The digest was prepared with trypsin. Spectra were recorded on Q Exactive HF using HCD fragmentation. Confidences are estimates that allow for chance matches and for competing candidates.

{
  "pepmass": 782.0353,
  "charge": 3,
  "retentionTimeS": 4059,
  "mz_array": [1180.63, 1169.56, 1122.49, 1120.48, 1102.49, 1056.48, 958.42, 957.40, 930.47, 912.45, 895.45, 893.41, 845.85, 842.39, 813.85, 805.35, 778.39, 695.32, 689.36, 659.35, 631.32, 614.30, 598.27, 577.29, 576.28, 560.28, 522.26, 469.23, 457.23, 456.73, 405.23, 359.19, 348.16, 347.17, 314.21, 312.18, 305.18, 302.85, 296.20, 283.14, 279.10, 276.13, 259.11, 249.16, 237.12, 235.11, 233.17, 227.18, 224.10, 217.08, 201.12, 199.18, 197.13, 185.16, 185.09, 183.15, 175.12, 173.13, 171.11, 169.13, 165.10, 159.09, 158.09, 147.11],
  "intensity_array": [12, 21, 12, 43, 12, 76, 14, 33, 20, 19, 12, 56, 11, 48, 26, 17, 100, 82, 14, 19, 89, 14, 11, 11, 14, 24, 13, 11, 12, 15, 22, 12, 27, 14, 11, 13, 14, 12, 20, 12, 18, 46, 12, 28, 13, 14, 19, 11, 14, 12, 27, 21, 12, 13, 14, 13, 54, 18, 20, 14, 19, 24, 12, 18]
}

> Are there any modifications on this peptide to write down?
Yes, report oxidation on M17.

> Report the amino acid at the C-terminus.
Arginine (R).

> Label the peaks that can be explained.
- y1, 175.12
- y3, 469.23
- y4, 598.27
- y5, 695.32
- y5^2+, 348.16
- y6, 842.39
- y7, 957.40
- y8, 1120.48
- b2, 276.13
- b3, 347.17
- b5, 576.28
- b6, 689.36
- y1-NH3, 158.09
- y3-CH4SO, 405.23
- y5-CH4SO, 631.32
- y6-CH4SO, 778.39
- y7-CH4SO, 893.41
- y8-CH4SO, 1056.48
- y9-CH4SO, 1169.56
- b2-NH3, 259.11
- b9-H2O, 930.47

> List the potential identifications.
FQAQTLGTTYIYDFPEM[+15.9949]FR
Confidence: very high